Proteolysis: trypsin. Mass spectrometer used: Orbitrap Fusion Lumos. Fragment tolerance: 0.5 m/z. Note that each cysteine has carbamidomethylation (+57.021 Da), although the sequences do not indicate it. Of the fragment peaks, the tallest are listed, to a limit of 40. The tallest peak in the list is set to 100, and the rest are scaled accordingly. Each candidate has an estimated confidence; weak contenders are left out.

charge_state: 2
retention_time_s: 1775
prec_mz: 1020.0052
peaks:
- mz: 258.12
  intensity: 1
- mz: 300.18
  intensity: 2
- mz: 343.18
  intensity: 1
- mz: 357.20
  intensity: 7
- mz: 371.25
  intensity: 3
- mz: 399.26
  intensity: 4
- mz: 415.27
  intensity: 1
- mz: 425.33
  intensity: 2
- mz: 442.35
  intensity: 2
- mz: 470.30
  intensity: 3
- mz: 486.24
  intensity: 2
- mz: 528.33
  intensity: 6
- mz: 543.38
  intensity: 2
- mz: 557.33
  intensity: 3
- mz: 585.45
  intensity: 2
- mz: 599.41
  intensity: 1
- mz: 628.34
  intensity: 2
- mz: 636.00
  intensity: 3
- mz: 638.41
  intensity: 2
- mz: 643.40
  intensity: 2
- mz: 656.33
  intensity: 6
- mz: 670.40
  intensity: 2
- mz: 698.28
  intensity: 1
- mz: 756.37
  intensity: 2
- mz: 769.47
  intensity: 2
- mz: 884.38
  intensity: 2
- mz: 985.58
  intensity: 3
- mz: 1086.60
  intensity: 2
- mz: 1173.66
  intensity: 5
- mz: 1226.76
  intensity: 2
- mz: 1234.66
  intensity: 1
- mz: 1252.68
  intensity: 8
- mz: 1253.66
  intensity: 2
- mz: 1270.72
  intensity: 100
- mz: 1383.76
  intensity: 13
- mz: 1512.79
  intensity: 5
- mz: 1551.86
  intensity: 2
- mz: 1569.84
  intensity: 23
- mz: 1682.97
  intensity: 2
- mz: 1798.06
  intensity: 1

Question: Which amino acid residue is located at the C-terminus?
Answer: Arginine, i.e. R.

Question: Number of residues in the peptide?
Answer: A total of 19 residues.

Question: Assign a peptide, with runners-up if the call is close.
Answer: VAADIGEIPSTTQIDEHSR, 0.99

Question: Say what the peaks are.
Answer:
mz,ion
399.26,y3+
528.33,y4+
643.40,y5+
756.37,y6+
985.58,y8+
1086.60,y9+
1173.66,y10+
1270.72,y11+
636.00,y11++
1383.76,y12+
1512.79,y13+
1569.84,y14+
1682.97,y15+
357.20,b4+
470.30,b5+
656.33,b7+
769.47,b8+
1252.68,y11-H2O+
1551.86,y14-H2O+
638.41,b7-H2O+
442.35,a5+
628.34,a7+

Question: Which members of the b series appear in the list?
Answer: b4, b5, b7 and b8.

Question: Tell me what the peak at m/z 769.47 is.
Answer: The peak at m/z 769.47 belongs to b8+, i.e. the first 8 residues (VAADIGEI), charge 1+.

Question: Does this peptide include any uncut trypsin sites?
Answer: None were missed.